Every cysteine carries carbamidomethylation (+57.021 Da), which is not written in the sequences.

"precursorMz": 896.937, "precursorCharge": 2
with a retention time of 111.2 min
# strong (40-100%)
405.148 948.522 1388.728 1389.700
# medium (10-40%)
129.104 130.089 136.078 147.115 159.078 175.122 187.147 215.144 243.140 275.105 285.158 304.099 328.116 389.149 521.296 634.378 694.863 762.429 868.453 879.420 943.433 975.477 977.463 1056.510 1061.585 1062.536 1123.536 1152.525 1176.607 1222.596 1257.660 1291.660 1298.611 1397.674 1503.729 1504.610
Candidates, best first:
1. TGMDPDDIWQLSSSLK (prob. 0.99)
Mods: none | Elemental formula: C77H121N19O28S | Monoisotopic mass: 1791.8349 Da | Matched intensity: 58% | Protein match: Signal peptidase complex subunit 2 (SPCS2, Q15005) | Position in protein: 149-164 | Protein's organism: Homo sapiens | Termini: one end was not made by the enzyme | Residues whose order the peaks leave open: T1-G2, S12-L15
Annotation: y12 = 1388.728, y8 = 948.522, b4 = 405.148, y5 = 521.296, DPD internal = 328.116, y7 = 762.429, y6 = 634.378, y13 = 1503.729, b2 = 159.078, y9 = 1061.585, y12^2 = 694.863, y1-18 = 129.104, y10 = 1176.607, y1 = 147.115, y11 = 1291.660, GMD internal = 304.099, y1-17 = 130.089

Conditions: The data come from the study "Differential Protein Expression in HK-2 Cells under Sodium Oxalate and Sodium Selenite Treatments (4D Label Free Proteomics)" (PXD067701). In terms of species, the sample is from Homo sapiens. Sample conditions: strain: HK-2; material: cells; treatment: sodium oxalate. Digestion protease: trypsin. How were the spectra acquired? On Q Exactive, using HCD.